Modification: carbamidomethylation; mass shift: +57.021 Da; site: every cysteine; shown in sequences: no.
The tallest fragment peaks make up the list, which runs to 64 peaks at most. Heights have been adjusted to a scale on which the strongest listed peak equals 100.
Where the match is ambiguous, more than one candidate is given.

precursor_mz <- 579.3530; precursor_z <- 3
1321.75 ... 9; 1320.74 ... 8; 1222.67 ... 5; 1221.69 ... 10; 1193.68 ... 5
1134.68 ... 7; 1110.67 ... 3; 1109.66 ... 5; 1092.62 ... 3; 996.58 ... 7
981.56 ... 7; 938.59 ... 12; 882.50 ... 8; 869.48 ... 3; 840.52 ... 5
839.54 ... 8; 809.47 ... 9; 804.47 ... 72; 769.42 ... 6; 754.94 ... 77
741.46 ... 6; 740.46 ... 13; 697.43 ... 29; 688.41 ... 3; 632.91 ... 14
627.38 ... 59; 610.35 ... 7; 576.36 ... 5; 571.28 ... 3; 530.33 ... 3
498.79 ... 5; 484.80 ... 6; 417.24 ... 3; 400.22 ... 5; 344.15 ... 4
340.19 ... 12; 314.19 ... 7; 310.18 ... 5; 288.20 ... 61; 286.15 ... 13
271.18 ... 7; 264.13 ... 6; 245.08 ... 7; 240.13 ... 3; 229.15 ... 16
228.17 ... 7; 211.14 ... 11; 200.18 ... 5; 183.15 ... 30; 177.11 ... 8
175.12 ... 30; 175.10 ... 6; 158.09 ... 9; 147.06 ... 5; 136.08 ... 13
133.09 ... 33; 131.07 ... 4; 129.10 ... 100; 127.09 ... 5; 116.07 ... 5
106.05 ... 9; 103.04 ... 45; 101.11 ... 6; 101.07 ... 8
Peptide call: KVDELGRVVIPIELR - near certain
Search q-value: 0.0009
Protein match: Transition state regulatory protein AbrB (abrB, P08874)
Protein positions: 11-25
Protein's organism: Bacillus subtilis
Precursor neutral mass: 1735.037 Da
Fragment annotation: {"a1": 101.11, "y1-NH3": 158.09, "y1": 175.12, "a2": 200.18, "b2-NH3": 211.14, "b2": 228.17, "int DE": 245.08, "y2-NH3": 271.18, "y2": 288.20, "y5^2+": 314.19, "int PIE": 340.19, "int VDE": 344.15, "y3-NH3": 400.22, "y3": 417.24, "b9^2+": 498.79, "y4": 530.33, "y10^2+": 576.36, "y5-NH3": 610.35, "y5": 627.38, "y11^2+": 632.91, "y12^2+": 697.43, "y6": 740.46, "y13^2+": 754.94, "y14^2+": 804.47, "y7": 839.54, "y8": 938.59, "b9": 996.58, "b10": 1109.66, "y10-NH3": 1134.68}

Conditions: Organism: Bacillus subtilis subsp. subtilis str. 168. Recorded for this sample: strain: 168 trp+; material: cells (intracellular proteins); extract: Lys-C digest; method: Q Exactive, HCD. The fragments were produced by HCD.